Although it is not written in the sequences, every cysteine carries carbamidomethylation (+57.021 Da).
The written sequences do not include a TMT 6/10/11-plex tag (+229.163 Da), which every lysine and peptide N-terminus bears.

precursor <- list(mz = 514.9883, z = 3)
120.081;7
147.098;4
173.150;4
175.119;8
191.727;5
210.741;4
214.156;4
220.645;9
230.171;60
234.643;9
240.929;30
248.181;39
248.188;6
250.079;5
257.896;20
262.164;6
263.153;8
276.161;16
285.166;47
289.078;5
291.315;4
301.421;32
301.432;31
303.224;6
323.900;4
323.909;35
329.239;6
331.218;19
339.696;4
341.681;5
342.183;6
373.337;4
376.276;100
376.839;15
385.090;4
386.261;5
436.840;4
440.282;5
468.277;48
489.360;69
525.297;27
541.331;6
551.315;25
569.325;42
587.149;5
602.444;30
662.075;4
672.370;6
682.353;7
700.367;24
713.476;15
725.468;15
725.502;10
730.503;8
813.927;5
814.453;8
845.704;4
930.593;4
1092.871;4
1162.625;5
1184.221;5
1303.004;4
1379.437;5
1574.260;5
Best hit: THTMLQLIK (99%)
Mods: only the fixed ones; Monoisotopic mass: 1541.9369 Da; Error: +4.0 ppm; Matched intensity: 56%; Bonds covered: 8 of 8; Source protein: Granule associated Rac and RHOG effector 1 (Garre1, Q8C5X1); Residues: 364-372
Explained peaks:
* 230.171 = tag ion
* 234.643 = b2++
* 276.161 = b3-H2O++
* 285.166 = b3++
* 303.224 = a1+
* 331.218 = b1+
* 341.681 = b4-H2O++
* 376.276 = y1+
* 440.282 = a2+
* 468.277 = b2+
* 489.360 = y2+
* 541.331 = a3+
* 551.315 = b3-H2O+
* 569.325 = b3+
* 602.444 = y3+
* 672.370 = a4+
* 682.353 = b4-H2O+
* 700.367 = b4+
* 713.476 = y4-NH3+
* 730.503 = y4+

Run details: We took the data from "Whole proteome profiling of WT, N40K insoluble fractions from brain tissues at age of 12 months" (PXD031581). The biological source of the sample is Mus musculus. The sample: run type: fraction series; material: hippocampus; time: 12 months of age; extract: RIPA-insoluble fraction (8 M urea, 2% SDS); tmt mix: wild type and N40K transgenic; fraction: 35. enzyme=trypsin. Spectra were recorded on Q Exactive HF using HCD fragmentation.